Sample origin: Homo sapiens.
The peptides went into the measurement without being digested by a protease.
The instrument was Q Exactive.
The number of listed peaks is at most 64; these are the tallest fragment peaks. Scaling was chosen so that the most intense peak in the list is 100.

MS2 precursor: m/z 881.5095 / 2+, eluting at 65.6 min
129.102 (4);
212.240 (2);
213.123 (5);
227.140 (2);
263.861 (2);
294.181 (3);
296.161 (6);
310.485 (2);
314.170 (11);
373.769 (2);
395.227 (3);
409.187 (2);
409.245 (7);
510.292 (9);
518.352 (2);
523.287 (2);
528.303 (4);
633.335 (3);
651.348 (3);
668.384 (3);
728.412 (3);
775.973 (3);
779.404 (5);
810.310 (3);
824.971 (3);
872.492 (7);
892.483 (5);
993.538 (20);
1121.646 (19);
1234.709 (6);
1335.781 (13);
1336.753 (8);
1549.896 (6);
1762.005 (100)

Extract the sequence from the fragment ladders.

A neutral mass of 1761.004 Da follows from the precursor at m/z 881.5095 with charge 2+.

y series | from C-terminus | start H2O + H+ (19.018):
y2 294.181: +275.163 = a gap that may be F + K (this step gives no order)
y3 395.227: +101.046 = T
y4 523.287: +128.060 = Q
y5 651.348: +128.061 = Q
y6 779.404: +128.056 = Q
y7 892.483: +113.079 = L/I
y8 993.538: +101.055 = T
y9 1121.646: +128.108 = K
y11 1335.781: +214.135 = a gap that may be L/I + T (this step gives no order)
y13 1549.896: +214.115 = a gap that may be D + V, or L/I + T (this step gives no order)
Gap from the last y ion to MH+: 212.12 = a gap, left open

From the N-terminus, the b series, with one proton (1.007) as its origin:
b(n) 213.123: +212.116 = a gap, left open
b(n) 314.170: +101.047 = T
b(n) 528.303: +214.133 = a gap that may be L/I + T (this step gives no order)

Across the two ladders, b 314.170 to the complement of y 1335.781: 113.07 = L/I
Across the two ladders, b 528.303 to the complement of y 1335.781: 101.07 = T
Across the two ladders, b 528.303 to the complement of y 1121.646: 113.07 = L/I

These steps get as far as [212.116]TLTLKTLQQQT[275.163], leaving the gaps open. Each L may be isoleucine.

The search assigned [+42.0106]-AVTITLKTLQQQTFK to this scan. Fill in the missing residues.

The gap of 212.116 is [+42.0106]-AV, calculated 212.116.
The gap of 275.163 is FK, calculated 275.163.
Whole peptide: calculated 1761.004 Da, measured 1761.004.

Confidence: 0.99
Peak labels: 1762.005 parent, 993.538 y8, 1121.646 y9, 1335.781 y11, 314.170 b3, 510.292 b5-H2O, 872.492 parent-H2O++, 409.245 b4-H2O, 296.161 b3-H2O, 1549.896 y13, 1234.709 y10, 213.123 b2, 892.483 y7, 779.404 y6, 129.102 y1-H2O, 528.303 b5, 294.181 y2, 668.384 y11++, 395.227 y3, 633.335 y5-H2O, 824.971 y14++, 651.348 y5, 523.287 y4